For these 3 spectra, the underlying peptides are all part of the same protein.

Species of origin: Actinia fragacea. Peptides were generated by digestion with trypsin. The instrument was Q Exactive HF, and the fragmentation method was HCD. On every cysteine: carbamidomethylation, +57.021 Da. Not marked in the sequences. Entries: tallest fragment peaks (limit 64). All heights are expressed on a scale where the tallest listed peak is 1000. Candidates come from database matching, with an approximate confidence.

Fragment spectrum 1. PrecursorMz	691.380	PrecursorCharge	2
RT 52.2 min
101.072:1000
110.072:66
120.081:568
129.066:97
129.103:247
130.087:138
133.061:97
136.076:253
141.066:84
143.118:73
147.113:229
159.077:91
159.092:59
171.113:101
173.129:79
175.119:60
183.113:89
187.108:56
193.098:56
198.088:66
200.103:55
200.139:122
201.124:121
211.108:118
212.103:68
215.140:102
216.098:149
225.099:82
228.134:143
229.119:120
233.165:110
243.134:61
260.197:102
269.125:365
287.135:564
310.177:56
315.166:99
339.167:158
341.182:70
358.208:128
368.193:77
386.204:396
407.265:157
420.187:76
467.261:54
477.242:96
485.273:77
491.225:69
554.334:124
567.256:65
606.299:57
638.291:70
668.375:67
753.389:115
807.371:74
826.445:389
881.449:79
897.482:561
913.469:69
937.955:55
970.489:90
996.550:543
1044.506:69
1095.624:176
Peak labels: immonium Q at 101.072; immonium F at 120.081; internal AG at 129.066; y1-H2O at 129.103; y1-NH3 at 130.087; b2-H2O at 141.066; internal VA-CO at 143.118; y1 at 147.113; b2 at 159.077; internal VA at 171.113; internal SQ-H2O at 198.088; internal QV-CO at 200.139; internal SQ at 216.098; internal QV at 228.134; y2 at 260.197; b3-H2O at 269.125; b3 at 287.135; internal SQV at 315.166; a4 at 358.208; b4-H2O at 368.193; b4 at 386.204; y3 at 407.265; internal GTNF at 420.187; b5-H2O at 467.261; b5 at 485.273; y4 at 554.334; y5 at 668.375; y7 at 826.445; y8 at 897.482; y9 at 996.550; y10 at 1095.624
Interpretation: ASQVVAGTNFFIK
Probability correct: 99%

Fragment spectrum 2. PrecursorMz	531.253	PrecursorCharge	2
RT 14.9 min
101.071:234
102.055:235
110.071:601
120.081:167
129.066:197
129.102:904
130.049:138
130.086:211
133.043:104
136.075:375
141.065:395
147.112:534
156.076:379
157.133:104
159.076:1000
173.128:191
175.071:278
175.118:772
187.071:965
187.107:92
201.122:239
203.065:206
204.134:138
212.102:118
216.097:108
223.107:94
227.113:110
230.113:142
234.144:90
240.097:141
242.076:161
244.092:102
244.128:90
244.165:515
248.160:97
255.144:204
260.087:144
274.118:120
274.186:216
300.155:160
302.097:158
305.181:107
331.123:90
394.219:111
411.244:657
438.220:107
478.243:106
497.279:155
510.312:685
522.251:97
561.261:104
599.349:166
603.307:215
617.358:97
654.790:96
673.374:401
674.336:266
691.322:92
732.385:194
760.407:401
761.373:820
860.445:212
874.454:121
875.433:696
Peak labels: immonium E at 102.055; immonium H at 110.071; immonium Y at 136.075; a2 at 159.076; internal DS-CO at 175.071; y1 at 175.118; b2 at 187.071; internal DS at 203.065; y2 at 274.186; b3 at 302.097; y3-NH3 at 394.219; y3 at 411.244; y7++ at 438.220; y4 at 510.312; precursor-H2O++ at 522.251; y5 at 673.374; y6 at 760.407; y7 at 875.433
Interpretation: GEDSYVHVR
Probability correct: 99%

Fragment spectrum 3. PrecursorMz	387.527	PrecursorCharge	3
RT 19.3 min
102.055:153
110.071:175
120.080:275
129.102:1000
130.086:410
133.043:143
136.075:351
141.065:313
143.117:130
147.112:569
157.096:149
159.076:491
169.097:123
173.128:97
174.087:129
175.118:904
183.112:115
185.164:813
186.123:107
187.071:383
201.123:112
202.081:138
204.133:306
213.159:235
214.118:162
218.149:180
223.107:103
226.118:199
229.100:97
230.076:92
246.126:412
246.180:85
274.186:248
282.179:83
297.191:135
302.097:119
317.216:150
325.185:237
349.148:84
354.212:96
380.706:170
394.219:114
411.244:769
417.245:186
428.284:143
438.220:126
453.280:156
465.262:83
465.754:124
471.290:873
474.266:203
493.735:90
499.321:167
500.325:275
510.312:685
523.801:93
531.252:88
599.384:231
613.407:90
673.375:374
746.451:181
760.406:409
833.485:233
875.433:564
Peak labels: immonium E at 102.055; immonium H at 110.071; a2 at 129.102; immonium Y at 136.075; b2 at 157.096; y1 at 175.118; y2 at 274.186; internal GED at 302.097; y6++ at 380.706; y3-NH3 at 394.219; y3 at 411.244; y7++ at 438.220; b9++ at 493.735; y4 at 510.312; y9++ at 531.252; y5 at 673.375; y6 at 760.406; y7 at 875.433
Interpretation: VGEDSYVHVR
Probability correct: 99%

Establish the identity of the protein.
Cystatin-B-like (LOC116289937, A0A6P8HAV4, Actinia tenebrosa).

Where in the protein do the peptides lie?
ASQVVAGTNFFIK (44-56), VGEDSYVHVR (59-68), GEDSYVHVR (60-68).

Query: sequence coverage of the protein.
23 of 98 residues (23%).